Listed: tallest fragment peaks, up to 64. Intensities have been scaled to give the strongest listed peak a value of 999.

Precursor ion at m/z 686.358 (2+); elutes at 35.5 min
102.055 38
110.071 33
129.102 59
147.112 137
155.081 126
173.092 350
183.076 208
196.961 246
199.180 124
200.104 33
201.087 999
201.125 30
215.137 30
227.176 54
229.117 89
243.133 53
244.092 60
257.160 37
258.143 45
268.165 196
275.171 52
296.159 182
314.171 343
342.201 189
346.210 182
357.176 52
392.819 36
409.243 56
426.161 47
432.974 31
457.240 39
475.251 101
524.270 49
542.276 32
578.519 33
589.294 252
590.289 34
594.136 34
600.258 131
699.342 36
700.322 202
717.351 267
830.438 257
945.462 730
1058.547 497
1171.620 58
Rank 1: EAILDIQNEAQK, probability 0.99
Modified residues: none | Molecular formula: C58H98N16O22 | Explained intensity: 85% | Cleavages seen: 10 of 11 | Neutral mass: 1370.701 Da | Residues the ladder does not order: E1-A2
Peaks accounted for: 201.09 [b(2)]; 945.46 [y(8)]; 1058.55 [y(9)]; 173.09 [a(2)]; 314.17 [b(3)]; 717.35 [y(6)]; 830.44 [y(7)]; 589.29 [y(5)]; 183.08 [b(2)-H2O]; 700.32 [y(6)-NH3]; 342.20 [int ILD]; 296.16 [b(3)-H2O]; 346.21 [y(3)]; 147.11 [y(1)]; 199.18 [int IL-CO]; 475.25 [y(4)]; 229.12 [int LD]; 244.09 [int NE]; 129.10 [y(1)-H2O]; 1171.62 [y(10)]; 409.24 [b(4)-H2O]; 227.18 [int IL]; 275.17 [y(2)]; 357.18 [int DIQ]; 524.27 [b(5)-H2O]; 258.14 [y(2)-NH3]; 457.24 [y(4)-H2O]; 102.06 [a(1)]; 257.16 [y(2)-H2O]; 699.34 [y(6)-H2O]; 200.10 [int AQ]; 542.28 [b(5)]; 201.13 [int LD-CO]

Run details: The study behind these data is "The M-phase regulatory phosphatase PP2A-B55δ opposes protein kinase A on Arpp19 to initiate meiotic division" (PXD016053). Species: Xenopus laevis. The proteins were cleaved with trypsin. Acquired on Q Exactive Plus.